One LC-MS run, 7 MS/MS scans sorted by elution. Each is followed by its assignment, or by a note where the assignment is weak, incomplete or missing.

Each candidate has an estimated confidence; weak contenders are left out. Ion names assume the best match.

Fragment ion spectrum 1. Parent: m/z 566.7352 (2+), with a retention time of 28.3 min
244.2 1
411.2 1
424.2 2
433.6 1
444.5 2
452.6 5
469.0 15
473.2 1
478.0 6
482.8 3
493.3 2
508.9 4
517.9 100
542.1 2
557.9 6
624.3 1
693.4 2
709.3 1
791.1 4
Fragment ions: none
Sequences that fit: unknown

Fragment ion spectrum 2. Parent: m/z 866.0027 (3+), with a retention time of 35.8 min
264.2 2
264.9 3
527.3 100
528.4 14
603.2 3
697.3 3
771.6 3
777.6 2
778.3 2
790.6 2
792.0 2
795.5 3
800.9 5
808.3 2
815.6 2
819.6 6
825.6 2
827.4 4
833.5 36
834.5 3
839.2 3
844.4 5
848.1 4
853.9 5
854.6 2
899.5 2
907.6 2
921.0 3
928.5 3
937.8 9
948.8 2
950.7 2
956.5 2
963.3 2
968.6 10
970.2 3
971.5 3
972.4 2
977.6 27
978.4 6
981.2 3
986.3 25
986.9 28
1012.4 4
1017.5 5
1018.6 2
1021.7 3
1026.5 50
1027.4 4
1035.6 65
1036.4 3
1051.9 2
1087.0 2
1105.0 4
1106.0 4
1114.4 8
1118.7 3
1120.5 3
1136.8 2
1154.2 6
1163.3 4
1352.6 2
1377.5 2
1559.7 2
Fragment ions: y5 at 527.3, y7 at 697.3, y9 at 899.5, b5 at 603.2, b10 at 1120.5, b18 2+ at 1035.6, y8-NH3 at 795.5, b18-H3PO4 2+ at 986.3, b18-H2O 2+ at 1026.5, a9 at 977.6, y10-H3PO4 or y17 2+ at 968.6, precursor-H3PO4 3+ at 833.5, y5 iso1 at 528.4
Sequences that fit:
1. KSNC[Carbamidomethyl]LGTDEDS[Phospho]QDS[Phospho]SDGIPSAPR, unlikely
2. KS[Phospho]NC[Carbamidomethyl]LGTDEDSQDS[Phospho]SDGIPSAPR, unlikely
3. KSNC[Carbamidomethyl]LGT[Phospho]DEDSQDS[Phospho]SDGIPSAPR, unlikely
4. KSNC[Carbamidomethyl]LGTDEDS[Phospho]QDSS[Phospho]DGIPSAPR, unlikely
The fragments leave the site open.

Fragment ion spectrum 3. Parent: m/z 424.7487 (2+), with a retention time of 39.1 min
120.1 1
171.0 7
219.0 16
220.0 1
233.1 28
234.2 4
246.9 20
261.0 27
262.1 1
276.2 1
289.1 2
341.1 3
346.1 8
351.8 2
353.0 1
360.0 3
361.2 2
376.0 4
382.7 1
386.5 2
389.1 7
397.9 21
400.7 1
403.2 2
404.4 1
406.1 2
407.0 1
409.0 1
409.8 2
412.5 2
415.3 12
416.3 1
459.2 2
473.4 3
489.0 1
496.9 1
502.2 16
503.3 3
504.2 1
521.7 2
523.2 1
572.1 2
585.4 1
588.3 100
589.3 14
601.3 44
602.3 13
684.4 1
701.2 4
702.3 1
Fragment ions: y4 at 360.0, y6 at 588.3, y7 at 701.2, b2 at 261.0, b3 at 376.0, a2 at 233.1, y6 iso1 at 589.3
Sequences that fit:
1. FIDIAAAK, probable

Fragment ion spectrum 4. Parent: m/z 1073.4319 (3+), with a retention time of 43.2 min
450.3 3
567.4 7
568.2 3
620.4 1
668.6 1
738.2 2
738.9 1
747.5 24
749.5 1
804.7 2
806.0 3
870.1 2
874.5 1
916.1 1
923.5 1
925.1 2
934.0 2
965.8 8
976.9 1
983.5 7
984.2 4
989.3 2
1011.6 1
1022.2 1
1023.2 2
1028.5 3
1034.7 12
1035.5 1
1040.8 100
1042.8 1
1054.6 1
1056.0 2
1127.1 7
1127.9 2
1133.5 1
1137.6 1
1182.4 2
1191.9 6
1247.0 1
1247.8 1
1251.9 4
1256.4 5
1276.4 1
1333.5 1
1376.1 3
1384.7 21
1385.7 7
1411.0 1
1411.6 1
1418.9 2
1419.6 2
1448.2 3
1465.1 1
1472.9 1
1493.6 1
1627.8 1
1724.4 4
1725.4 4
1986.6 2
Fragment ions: none
Sequences that fit: no reliable match

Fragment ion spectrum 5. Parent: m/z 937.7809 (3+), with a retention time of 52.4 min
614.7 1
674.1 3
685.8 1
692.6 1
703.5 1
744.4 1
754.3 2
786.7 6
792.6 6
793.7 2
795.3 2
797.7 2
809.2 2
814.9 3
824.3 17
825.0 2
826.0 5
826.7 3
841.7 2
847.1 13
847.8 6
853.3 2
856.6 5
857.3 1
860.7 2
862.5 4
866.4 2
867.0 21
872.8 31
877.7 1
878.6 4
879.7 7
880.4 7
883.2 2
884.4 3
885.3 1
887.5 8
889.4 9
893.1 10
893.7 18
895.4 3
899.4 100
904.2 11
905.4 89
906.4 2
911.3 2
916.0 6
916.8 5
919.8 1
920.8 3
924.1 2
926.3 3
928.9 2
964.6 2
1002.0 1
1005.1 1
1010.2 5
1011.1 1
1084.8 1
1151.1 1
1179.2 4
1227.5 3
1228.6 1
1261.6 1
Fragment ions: y7 at 884.4, y10 at 1227.5, y13 2+ at 797.7, y14 2+ at 826.0, y15 2+ at 904.2, y17 2+ at 1010.2, y20 2+ at 1179.2, y21 3+ at 824.3, b15-H3PO4 2+ at 792.6, b23-H3PO4 3+ or y22-H2O 3+ at 847.1, precursor-H3PO4 3+ at 905.4, y7 iso1 at 885.3, y10 iso1 at 1228.6
Sequences that fit:
1. S[Phospho]SSLGNS[Phospho]PDRGPLRPFVPEQELLR, possible
2. SS[Phospho]SLGNS[Phospho]PDRGPLRPFVPEQELLR, unlikely
3. SSS[Phospho]LGNS[Phospho]PDRGPLRPFVPEQELLR, unlikely
4. S[Phospho]SS[Phospho]LGNSPDRGPLRPFVPEQELLR, unlikely
The fragments leave the site open.

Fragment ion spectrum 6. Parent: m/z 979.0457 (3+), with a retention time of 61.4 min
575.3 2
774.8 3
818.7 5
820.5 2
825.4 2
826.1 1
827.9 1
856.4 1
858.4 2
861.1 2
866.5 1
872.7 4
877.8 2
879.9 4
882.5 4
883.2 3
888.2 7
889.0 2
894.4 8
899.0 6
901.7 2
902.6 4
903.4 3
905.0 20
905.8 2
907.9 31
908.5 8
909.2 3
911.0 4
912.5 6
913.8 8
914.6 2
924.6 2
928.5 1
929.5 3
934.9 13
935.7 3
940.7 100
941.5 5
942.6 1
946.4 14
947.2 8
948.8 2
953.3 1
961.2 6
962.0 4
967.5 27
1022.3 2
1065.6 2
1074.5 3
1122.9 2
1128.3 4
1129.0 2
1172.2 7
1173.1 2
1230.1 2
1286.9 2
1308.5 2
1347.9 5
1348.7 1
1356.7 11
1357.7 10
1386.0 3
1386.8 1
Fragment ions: none
Sequences that fit: unassigned

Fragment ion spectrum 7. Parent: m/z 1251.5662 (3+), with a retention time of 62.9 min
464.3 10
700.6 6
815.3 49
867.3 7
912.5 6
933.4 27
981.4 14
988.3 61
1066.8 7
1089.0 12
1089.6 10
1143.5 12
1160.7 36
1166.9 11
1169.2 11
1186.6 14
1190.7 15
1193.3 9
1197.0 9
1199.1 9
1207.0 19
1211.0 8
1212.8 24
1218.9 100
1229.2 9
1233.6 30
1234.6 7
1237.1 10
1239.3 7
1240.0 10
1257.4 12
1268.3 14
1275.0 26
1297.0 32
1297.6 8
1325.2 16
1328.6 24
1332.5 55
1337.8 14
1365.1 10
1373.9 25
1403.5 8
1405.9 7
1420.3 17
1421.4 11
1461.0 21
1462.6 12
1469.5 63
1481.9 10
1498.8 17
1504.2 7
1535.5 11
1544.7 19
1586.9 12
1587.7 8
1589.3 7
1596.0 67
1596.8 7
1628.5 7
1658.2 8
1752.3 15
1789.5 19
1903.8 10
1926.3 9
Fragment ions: y8 at 988.3, y9 at 1089.6, y10 at 1160.7, y12 at 1332.5, y13 at 1403.5, y22 2+ at 1197.0, b14 2+ at 867.3, b21 2+ at 1211.0, b22 2+ at 1240.0, b23 2+ at 1297.0, b28 2+ at 1544.7, b32 2+ at 1789.5, y10-NH3 at 1143.5, y14-H2O at 1498.8, y25-H3PO4 2+ at 1328.6, b4-H2O at 464.3, b7-NH3 at 815.3, b8-H2O at 981.4, b16-H2O at 1903.8, b16-H3PO4 2+ at 912.5, b22-H3PO4 2+ at 1190.7, b20-NH3 2+ or b20-H2O 2+ at 1166.9, y26 2+ or y27-H3PO4 2+ at 1461.0, precursor-H3PO4 3+ at 1218.9
Sequences that fit:
1. [Gln->pyro-Glu]-QRLTPRPS[Phospho]PS[Phospho]PMIESTPMSIAGDATPLLDEMDR, possible
2. [Gln->pyro-Glu]-QRLT[Phospho]PRPS[Phospho]PSPMIESTPMSIAGDATPLLDEMDR, unlikely
3. [Gln->pyro-Glu]-QRLTPRPS[Phospho]PSPMIEST[Phospho]PMSIAGDATPLLDEMDR, unlikely
4. [Gln->pyro-Glu]-QRLTPRPSPS[Phospho]PMIEST[Phospho]PMSIAGDATPLLDEMDR, unlikely
The fragments leave the site open.

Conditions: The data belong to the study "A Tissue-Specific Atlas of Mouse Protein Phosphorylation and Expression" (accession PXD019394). The origin of the sample is Mus musculus. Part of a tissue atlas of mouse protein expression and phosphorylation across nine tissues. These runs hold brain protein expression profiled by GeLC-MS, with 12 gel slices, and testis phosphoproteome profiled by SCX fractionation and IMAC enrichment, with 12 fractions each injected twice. Experimental condition: run type: fraction series; material: testis; extract: phosphopeptides, SCX-IMAC enrichment; fraction: 7. For digestion, trypsin was used. The mass spectrometer used was LTQ Orbitrap, with CID as the fragmentation method. Low-resolution MS/MS; allow 0.5 m/z on fragment masses.